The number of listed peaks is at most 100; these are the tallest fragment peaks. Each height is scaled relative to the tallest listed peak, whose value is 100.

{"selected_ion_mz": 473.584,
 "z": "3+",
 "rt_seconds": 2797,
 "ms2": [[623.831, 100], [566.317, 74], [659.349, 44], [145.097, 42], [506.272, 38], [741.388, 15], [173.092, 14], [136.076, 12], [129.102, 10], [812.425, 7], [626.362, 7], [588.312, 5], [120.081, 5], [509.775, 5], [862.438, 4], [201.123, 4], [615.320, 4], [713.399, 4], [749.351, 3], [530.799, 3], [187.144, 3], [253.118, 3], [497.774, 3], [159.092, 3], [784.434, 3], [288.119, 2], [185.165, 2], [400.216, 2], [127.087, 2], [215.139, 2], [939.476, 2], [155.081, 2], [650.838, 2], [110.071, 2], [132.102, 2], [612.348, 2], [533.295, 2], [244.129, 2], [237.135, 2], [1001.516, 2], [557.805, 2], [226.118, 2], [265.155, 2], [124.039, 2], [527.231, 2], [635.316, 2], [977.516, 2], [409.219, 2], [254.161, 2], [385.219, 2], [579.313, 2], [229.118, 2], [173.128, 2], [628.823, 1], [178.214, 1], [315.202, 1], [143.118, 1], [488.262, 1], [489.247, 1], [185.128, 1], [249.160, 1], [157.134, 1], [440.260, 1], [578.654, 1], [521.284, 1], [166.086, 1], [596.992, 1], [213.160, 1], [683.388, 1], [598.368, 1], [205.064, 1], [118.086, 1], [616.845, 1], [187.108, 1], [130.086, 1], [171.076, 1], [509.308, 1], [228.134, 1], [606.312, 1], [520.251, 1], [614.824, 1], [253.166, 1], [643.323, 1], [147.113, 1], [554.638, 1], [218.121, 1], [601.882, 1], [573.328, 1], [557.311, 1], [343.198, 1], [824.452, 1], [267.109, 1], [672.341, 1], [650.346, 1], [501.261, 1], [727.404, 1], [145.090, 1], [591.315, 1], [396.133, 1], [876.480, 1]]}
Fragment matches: [(253.118, "y2 +YA"), (409.219, "y3 +R"), (506.272, "y4 +P"), (635.316, "y5 +E"), (749.351, "y6 +N"), (862.438, "y7 +L"), (509.775, "y8(2+) +R"), (566.317, "y9(2+) +L"), (623.831, "y10(2+) +D"), (659.349, "y11(2+) +A"), (173.092, "b2 +TA"), (288.119, "b3 +D"), (784.434, "b7"), (488.262, "y4-H2O"), (489.247, "y4-NH3"), (1001.516, "y8-NH3"), (501.261, "y8-NH3(2+)"), (557.805, "y9-NH3(2+)"), (614.824, "y10-H2O(2+)"), (615.320, "y10-NH3(2+)"), (650.346, "y11-H2O(2+)"), (650.838, "y11-NH3(2+)"), (155.081, "b2-H2O"), (145.097, "a2"), (201.123, "internal DL-CO"), (228.134, "internal LN"), (229.118, "internal DL"), (254.161, "internal PR"), (385.219, "internal DLR"), (136.076, "imm(Y)")]
ID: TADLRLNEPRYA
Confidence: 0.99
Modified residues: none | Elemental formula: C61H99N19O20 | Calculated mass: 1417.7314 Da | Matched intensity: 72% | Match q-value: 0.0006 | Protein match: Electron transfer flavoprotein subunit beta (ETFB, P38117) | Stretches of unproven order: Y11-A12

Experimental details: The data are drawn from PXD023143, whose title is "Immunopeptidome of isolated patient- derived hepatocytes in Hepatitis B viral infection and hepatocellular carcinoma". The sample was taken from Homo sapiens. Sample details: extract: HLA-I bound peptides (immunoprecipitation). No digest: the peptides were measured without adding a protease. The fragmentation method was HCD, and the measurements were made on Orbitrap Fusion Lumos.